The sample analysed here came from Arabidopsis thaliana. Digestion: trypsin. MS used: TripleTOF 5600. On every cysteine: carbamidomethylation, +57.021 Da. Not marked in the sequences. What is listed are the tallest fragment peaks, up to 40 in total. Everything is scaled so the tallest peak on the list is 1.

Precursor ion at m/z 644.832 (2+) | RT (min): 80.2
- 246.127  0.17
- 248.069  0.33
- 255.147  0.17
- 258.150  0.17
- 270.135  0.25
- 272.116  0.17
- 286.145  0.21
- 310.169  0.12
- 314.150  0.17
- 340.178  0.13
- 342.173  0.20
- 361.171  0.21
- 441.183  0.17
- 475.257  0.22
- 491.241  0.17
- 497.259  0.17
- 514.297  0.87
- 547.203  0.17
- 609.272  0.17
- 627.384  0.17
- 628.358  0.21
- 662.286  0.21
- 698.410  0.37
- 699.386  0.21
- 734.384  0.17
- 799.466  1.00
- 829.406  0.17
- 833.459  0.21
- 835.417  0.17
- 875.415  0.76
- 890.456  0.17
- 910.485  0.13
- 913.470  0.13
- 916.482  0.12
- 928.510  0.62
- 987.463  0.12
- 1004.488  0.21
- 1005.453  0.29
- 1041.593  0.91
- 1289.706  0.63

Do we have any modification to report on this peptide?
Nope.

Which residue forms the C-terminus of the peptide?
The residue is arginine (R).

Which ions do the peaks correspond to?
[(799.47, "y7"), (1041.59, "y9"), (514.30, "y4"), (928.51, "y8"), (698.41, "y6"), (248.07, "b2"), (662.29, "b6"), (627.38, "y5"), (910.49, "y8-H2O")]

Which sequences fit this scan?
SCLETAIPELR
Match confidence: confident

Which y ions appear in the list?
y4, y5, y6, y7, y8 and y9.

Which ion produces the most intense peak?
The ion at m/z 799.466 is y7, corresponding to the last 7 residues (TAIPELR), charge 1+.

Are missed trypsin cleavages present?
None present.